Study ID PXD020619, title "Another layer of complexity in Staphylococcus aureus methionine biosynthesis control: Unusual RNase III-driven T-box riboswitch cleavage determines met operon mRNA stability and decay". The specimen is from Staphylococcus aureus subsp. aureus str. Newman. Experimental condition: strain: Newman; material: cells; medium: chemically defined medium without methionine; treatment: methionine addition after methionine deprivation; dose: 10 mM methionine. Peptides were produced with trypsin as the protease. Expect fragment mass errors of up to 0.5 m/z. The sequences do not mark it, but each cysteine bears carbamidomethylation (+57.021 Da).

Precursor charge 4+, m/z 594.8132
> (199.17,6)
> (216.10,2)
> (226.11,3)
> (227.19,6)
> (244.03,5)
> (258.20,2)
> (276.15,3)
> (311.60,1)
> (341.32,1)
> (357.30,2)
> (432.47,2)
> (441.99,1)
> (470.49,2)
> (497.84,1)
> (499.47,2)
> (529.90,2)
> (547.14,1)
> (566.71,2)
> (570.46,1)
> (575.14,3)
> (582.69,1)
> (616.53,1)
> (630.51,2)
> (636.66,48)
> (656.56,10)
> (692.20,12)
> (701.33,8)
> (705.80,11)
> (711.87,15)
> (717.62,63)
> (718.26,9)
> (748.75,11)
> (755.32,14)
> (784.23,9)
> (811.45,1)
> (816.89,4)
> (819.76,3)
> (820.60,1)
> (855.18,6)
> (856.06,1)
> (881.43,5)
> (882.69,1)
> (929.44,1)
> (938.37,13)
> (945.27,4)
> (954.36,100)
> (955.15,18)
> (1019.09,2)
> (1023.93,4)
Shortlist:
1. IINEPTAAALAYGLDKTDKDEK [99%]
Modified residues: none
Chemical formula: C104H170N26O37
Calculated mass: 2375.2220 Da
Error: +0.7 ppm
Share of listed intensity explained: 74%
Bonds covered: 10 of 21
Precursor neutral mass: 2375.224 Da
Peak annotations: y18^2+ at 954.36, y20^3+ at 717.62, y18^3+ at 636.66, y21^3+ at 755.32, y12^2+ at 692.20, y13^2+ or b15-18^2+ at 748.75, y11^2+ at 656.56, y6-17 at 718.26, y14^2+ at 784.23, b20^3+ at 701.33, a2 at 199.17, b2 at 227.19, y16^2+ at 855.18, b9 at 881.43, y15^2+ at 819.76, y2 at 276.15, y13^3+ at 499.47